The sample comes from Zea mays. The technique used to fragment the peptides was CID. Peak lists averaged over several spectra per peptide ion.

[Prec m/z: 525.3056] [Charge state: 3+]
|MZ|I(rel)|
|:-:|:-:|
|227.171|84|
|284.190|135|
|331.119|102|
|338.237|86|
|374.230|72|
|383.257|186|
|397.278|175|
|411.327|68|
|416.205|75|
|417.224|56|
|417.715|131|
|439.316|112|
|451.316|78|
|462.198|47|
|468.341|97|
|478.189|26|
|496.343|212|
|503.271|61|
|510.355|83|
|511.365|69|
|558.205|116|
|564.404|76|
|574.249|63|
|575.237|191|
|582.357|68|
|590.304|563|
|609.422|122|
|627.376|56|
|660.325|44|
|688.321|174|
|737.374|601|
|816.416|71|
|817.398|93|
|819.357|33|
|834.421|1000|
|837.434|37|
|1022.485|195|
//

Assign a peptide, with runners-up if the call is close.
LLVLLGMPFSENIK (confidence 99%)

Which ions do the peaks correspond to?
374.230: y(3)+, 503.271: y(4)+, 590.304: y(5)+, 737.374: y(6)+, 834.421: y(7)+, 417.715: y(7)++, 1022.485: y(9)+, 227.171: b(2)+, 439.316: b(4)+, 609.422: b(6)+, 816.416: y(7)-H2O+, 817.398: y(7)-NH3+, 411.327: a(4)+, 284.190: internal-LLG, 331.119: internal-SEN, 383.257: internal-VLLG, 478.189: internal-FSEN, 575.237: internal-PFSEN, 688.321: internal-PFSENI